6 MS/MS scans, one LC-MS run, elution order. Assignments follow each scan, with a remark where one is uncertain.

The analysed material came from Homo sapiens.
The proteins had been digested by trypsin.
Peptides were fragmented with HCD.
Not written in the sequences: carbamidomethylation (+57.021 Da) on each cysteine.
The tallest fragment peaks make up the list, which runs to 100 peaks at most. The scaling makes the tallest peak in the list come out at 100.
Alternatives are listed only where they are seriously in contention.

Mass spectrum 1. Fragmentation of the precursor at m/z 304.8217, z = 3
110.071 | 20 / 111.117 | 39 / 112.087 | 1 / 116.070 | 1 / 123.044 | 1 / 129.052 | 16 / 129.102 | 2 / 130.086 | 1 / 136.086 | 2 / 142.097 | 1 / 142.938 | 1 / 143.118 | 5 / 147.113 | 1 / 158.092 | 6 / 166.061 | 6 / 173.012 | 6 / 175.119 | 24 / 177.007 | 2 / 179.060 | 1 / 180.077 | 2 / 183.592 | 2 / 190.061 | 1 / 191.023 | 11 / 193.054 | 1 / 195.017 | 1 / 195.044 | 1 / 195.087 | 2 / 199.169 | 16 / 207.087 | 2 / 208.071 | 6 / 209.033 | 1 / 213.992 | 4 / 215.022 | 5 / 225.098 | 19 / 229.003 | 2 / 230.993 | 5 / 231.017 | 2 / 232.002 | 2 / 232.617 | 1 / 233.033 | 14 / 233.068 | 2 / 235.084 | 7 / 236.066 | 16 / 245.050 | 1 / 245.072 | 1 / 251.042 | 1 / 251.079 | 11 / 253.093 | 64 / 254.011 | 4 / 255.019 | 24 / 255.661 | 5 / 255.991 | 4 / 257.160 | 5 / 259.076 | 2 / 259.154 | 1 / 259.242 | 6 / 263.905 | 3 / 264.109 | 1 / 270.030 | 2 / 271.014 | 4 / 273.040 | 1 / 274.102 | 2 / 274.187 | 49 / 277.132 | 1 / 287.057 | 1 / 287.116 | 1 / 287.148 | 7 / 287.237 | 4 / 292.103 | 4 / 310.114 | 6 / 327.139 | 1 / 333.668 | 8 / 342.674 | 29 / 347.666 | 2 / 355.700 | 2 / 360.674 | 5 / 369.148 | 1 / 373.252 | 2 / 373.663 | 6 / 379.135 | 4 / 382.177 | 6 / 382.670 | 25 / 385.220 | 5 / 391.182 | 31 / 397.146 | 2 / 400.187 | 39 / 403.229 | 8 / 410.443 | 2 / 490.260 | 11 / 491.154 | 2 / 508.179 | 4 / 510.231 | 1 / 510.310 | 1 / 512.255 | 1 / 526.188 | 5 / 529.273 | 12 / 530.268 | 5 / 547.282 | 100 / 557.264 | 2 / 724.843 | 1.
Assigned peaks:
immonium H 110.071
immonium R-17 112.087
y1-17 158.092
y1 175.119
b3^2+ 183.592
internal HG 195.087
internal DH-28 225.098
internal DH 253.093
y2-17 257.160
internal GSE 274.102
y2 274.187
internal DHG 310.114
y6-18^2+ 333.668
y6^2+ 342.674
y3-18 385.220
y7-18^2+ 391.182
internal DHGS 397.146
y7^2+ 400.187
y3 403.229
y4 490.260
b5 510.231
y5-18 529.273
y5 547.282
Peptide: LDHGSEVR (prob. 99%)

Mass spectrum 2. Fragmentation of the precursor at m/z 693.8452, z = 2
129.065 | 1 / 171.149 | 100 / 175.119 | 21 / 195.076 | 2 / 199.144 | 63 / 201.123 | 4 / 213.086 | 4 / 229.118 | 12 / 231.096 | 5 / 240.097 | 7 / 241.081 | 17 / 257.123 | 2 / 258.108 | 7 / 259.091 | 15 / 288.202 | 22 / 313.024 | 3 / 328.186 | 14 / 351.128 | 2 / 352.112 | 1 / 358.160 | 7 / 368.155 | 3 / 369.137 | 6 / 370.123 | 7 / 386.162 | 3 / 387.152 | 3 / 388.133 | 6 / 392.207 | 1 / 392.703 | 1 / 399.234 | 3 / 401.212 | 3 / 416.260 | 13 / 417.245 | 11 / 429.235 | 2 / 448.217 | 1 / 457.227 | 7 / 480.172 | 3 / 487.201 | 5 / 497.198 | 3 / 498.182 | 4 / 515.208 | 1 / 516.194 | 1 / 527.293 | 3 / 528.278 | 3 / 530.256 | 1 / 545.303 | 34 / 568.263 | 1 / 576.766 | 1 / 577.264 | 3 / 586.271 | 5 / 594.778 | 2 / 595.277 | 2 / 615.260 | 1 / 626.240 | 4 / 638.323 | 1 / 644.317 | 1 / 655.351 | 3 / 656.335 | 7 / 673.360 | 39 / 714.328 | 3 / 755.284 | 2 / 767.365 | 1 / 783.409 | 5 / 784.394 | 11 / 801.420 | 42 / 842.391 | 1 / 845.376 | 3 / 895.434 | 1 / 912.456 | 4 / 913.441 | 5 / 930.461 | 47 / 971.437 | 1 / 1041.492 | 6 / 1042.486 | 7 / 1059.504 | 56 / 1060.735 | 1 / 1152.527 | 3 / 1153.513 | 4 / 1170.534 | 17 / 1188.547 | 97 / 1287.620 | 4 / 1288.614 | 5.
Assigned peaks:
a2 171.149
y1 175.119
b2 199.144
internal VE-28 201.123
internal VE 229.118
internal EE-28 231.096
internal EQ-18 240.097
internal EE-18 241.081
internal QQ 257.123
internal EQ 258.108
internal EE 259.091
y2 288.202
b3 328.186
internal VEE 358.160
internal EEQ-18 369.137
internal EEE-18 370.123
internal EEQ 387.152
internal EEE 388.133
y6-17^2+ 392.703
y3-17 399.234
y6^2+ 401.212
y3 416.260
a4 429.235
b4 457.227
internal VEEE 487.201
internal EEQQ 515.208
internal EEEQ 516.194
y4-18 527.293
y4-17 528.278
y8^2+ 530.256
y4 545.303
b5-18 568.263
b5 586.271
y9^2+ 594.778
y9^2+ isotope 595.277
y10^2+ 644.317
y5-17 656.335
y5 673.360
b6 714.328
y6-17 784.394
y6 801.420
b7 842.391
y7-18 912.456
y7-17 913.441
y7 930.461
b8 971.437
y8-18 1041.492
y8-17 1042.486
y8 1059.504
y9-18 1170.534
y9 1188.547
y10 1287.620
y10 isotope 1288.614
Peptide: VVEEEQQQ[+0.9840]QLR (prob. 70%); VVEEEQQQQ[+0.9840]LR (prob. 30%)

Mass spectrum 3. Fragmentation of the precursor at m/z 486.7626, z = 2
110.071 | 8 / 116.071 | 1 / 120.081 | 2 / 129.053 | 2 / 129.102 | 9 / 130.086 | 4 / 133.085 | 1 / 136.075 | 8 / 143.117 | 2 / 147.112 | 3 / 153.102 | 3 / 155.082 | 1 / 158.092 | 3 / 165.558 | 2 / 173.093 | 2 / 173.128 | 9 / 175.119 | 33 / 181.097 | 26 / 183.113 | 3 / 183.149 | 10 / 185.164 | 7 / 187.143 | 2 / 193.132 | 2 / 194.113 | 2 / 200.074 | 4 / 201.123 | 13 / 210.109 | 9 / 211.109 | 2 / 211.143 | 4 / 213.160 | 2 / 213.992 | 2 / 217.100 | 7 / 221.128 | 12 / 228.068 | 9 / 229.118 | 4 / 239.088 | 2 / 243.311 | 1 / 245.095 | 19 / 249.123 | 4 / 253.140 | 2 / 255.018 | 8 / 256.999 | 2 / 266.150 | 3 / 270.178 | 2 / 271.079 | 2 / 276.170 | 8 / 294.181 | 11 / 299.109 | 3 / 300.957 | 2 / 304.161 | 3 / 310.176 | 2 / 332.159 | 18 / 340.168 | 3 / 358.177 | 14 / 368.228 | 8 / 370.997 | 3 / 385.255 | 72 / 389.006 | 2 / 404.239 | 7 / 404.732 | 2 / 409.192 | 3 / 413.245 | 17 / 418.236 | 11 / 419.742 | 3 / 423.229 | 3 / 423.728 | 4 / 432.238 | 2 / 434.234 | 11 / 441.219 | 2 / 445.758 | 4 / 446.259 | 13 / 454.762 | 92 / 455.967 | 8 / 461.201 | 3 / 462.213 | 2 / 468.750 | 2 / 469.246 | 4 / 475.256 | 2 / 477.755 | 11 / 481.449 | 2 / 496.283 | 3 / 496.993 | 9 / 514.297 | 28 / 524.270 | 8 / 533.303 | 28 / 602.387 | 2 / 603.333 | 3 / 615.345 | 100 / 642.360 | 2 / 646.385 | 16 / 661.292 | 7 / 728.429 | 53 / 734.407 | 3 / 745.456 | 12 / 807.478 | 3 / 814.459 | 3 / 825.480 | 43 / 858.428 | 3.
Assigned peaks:
y1-17 158.092
y1 175.119
b2-64 181.097
internal PL-28 183.149
internal PL 211.143
a2 217.100
b2 245.095
b3-64 294.181
b3-18 340.168
b3 358.177
y3-17 368.228
y3 385.255
y7-18^2+ 404.239
y7-17^2+ 404.732
y7^2+ 413.245
b4-18 441.219
p-64^2+ 454.762
p-18^2+ 477.755
y4-18 496.283
y4 514.297
b5-64 524.270
y5 615.345
y6 728.429
b7-64 734.407
y7-18 807.478
y7 825.480
Peptide: M[+15.9949]PLTEPLR (prob. 99%)

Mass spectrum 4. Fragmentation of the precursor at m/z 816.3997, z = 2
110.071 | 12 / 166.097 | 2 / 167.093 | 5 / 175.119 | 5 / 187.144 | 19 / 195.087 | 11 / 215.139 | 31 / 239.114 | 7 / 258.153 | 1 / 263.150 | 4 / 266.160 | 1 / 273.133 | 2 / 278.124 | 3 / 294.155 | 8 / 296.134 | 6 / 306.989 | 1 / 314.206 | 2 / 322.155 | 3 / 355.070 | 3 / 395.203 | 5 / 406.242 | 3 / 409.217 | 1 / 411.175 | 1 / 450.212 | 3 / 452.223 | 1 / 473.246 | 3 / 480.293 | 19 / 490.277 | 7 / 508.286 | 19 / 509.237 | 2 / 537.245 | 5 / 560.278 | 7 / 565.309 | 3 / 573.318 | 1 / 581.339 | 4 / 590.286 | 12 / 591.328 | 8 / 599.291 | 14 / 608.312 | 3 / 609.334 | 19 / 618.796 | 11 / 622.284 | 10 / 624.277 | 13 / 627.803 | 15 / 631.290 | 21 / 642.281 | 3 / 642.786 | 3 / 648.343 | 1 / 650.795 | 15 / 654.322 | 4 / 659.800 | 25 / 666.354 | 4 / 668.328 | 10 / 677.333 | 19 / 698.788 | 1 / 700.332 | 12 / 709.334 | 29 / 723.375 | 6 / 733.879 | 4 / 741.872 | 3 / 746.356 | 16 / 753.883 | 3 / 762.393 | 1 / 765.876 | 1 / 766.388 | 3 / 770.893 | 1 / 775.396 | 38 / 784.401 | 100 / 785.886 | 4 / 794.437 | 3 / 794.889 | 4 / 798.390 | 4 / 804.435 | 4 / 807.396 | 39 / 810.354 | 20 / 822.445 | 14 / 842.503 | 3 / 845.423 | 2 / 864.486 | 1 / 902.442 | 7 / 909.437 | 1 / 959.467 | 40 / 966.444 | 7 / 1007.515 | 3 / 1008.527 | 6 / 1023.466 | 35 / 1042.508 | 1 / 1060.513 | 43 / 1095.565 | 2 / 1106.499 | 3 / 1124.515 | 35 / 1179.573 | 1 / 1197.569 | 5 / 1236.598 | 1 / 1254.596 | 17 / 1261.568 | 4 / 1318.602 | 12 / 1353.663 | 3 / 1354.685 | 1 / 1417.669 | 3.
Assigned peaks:
immonium H 110.071
internal GH-28 167.093
y1 175.119
a2 187.144
internal GH 195.087
b2 215.139
internal HT 239.114
y2-64 258.153
internal GHT-18 278.124
internal VGH 294.155
internal GHT 296.134
b3 314.206
y2 322.155
internal VGHT 395.203
y3 450.212
y4-64 473.246
a5 480.293
b5-18 490.277
b5 508.286
y4 537.245
y5-64 560.278
a6 581.339
b6-18 591.328
y11-64^2+ 599.291
b6 609.334
y11-18^2+ 622.284
y5 624.277
y12-64^2+ 627.803
y11^2+ 631.290
b7-18 648.343
y12-18^2+ 650.795
y12^2+ 659.800
b7 666.354
y13-64^2+ 677.333
y13-18^2+ 700.332
y13^2+ 709.334
b8 723.375
y14-64^2+ 733.879
y6-64 746.356
y14^2+ 765.876
p-64^2+ 784.401
b9-18 804.435
p-18^2+ 807.396
y6 810.354
b9 822.445
y7-64 845.423
y8-64 902.442
y9-64 959.467
y8 966.444
b10 1008.527
y9 1023.466
y10-64 1060.513
b11 1095.565
y10-18 1106.499
y10 1124.515
y11-64 1197.569
y12-64 1254.596
y11 1261.568
y12 1318.602
y13-64 1353.663
y13 1417.669
Peptide: TLVGHTGGVWSSQM[+15.9949]R (prob. 99%)

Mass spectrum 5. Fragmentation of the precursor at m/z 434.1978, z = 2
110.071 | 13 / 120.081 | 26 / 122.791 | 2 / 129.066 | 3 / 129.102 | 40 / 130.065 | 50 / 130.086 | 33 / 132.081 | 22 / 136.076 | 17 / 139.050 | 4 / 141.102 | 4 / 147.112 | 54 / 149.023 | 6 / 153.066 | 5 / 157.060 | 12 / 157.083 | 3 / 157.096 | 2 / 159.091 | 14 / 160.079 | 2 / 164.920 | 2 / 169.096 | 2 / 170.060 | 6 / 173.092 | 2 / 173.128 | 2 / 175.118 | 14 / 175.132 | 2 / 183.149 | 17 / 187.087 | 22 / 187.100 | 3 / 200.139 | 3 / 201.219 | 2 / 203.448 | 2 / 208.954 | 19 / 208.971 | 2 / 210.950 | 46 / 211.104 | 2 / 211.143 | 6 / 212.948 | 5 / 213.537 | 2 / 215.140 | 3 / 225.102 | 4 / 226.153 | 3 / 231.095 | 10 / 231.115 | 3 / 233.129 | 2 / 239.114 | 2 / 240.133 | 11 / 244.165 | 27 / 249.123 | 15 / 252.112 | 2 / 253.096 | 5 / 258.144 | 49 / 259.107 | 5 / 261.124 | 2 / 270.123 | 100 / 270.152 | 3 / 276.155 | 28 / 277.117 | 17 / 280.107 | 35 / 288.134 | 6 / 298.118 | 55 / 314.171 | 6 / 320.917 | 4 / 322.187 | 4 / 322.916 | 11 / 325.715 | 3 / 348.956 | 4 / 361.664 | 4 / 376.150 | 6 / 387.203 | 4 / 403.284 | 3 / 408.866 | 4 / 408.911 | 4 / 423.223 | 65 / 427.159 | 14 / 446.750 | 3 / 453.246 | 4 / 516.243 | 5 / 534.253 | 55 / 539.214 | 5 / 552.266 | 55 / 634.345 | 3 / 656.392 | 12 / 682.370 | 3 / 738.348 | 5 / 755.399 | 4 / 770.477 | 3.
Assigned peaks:
immonium F 120.081
y1-18 129.102
y1-17 130.086
y1 147.112
immonium W 159.091
y2-18 258.144
y2 276.155
a2 288.134
b2-18 298.118
y3 423.223
b3-18 427.159
y4-18 534.253
y4 552.266
y5 738.348
Peptide: EWEFQ[+0.9840]K (prob. 99%)

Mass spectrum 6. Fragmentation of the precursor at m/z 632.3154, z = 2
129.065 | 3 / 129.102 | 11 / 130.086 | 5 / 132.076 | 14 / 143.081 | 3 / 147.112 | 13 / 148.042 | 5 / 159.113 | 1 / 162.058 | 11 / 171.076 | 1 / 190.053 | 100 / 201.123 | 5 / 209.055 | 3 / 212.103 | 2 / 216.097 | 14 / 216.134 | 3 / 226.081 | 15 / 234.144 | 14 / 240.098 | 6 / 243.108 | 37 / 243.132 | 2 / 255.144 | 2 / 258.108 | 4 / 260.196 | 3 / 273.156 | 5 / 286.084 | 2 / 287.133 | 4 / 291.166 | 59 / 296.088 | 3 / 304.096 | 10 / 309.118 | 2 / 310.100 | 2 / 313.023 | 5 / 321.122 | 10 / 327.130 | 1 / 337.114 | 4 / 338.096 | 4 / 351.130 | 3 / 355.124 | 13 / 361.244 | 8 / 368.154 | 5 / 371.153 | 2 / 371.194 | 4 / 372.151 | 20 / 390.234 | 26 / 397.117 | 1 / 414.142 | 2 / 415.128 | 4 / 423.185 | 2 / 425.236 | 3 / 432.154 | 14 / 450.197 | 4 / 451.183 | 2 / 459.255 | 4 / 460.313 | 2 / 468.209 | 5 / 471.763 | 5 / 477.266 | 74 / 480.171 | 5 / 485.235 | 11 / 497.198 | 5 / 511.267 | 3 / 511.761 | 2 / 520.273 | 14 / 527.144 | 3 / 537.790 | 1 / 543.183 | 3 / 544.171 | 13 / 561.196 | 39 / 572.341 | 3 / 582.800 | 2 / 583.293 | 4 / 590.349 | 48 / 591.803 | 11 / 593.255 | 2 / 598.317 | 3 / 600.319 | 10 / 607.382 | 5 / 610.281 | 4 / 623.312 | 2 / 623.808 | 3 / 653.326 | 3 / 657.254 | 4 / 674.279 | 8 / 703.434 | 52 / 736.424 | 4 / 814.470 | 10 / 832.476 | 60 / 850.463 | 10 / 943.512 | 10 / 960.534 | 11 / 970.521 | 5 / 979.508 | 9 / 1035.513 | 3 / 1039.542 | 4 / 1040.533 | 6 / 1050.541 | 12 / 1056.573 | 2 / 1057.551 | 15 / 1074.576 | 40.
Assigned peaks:
y1-18 129.102
y1-17 130.086
y1 147.112
a1 162.058
b1 190.053
internal LS 201.123
y2-18 216.134
y2 234.144
b2-64 240.098
internal NQ 243.108
internal EL 243.132
internal QE 258.108
y3-18 273.156
b2-18 286.084
y3 291.166
b2 304.096
b3-64 368.154
internal QEL 371.194
internal NQE 372.151
y4 390.234
b3-18 414.142
b3-17 415.128
b3 432.154
y5-18 459.255
y9-18^2+ 471.763
y5 477.266
internal NQEL 485.235
b4-64 497.198
y10^2+ 537.790
b4-18 543.183
b4-17 544.171
b4 561.196
y6-18 572.341
y6 590.349
p-64^2+ 600.319
b5-64 610.281
p-18^2+ 623.312
p-18^2+ isotope 623.808
b5-17 657.254
b5 674.279
y7 703.434
y8-18 814.470
y8 832.476
y9-17 943.512
y9 960.534
y10-18 1056.573
y10-17 1057.551
y10 1074.576
Peptide: [+42.0106]-M[+15.9949]NQELLSVGSK (prob. 99%)